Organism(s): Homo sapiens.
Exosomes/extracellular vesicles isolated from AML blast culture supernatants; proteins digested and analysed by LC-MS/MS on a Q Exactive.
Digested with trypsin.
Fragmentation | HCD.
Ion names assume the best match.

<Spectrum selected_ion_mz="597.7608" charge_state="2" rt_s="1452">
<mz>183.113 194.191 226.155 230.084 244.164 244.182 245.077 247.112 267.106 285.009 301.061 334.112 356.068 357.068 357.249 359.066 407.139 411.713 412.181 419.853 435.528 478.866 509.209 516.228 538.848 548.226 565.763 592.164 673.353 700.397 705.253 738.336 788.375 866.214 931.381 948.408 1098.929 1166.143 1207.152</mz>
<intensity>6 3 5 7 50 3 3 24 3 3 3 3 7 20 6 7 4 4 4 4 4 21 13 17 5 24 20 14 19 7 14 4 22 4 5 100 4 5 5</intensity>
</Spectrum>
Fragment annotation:
| m/z | ion |
|---|---|
| 244.164 | y2 |
| 357.249 | y3 |
| 673.353 | y6 |
| 788.375 | y7 |
| 948.408 | y8 |
| 548.226 | y9++ |
| 247.112 | b2 |
| 407.139 | b3 |
| 226.155 | y2-H2O |
| 931.381 | y8-NH3 |
| 516.228 | y9-CH4SO++ |
| 183.113 | b2-CH4SO |
| 565.763 | prec-CH4SO++ |
Possible peptides:
- VM(+15.99)C(+57.02)DSNDLPK	very high
Mods: oxidation on M2 and carbamidomethylation on C3
Theoretical neutral mass: 1193.5057 Da
Share of listed intensity explained: 63%
Cleavages seen: 6 of 9
Protein's organism: Homo sapiens
Observed mass: 1193.507 Da
Residues whose order the peaks leave open: S5-D7, P9-K10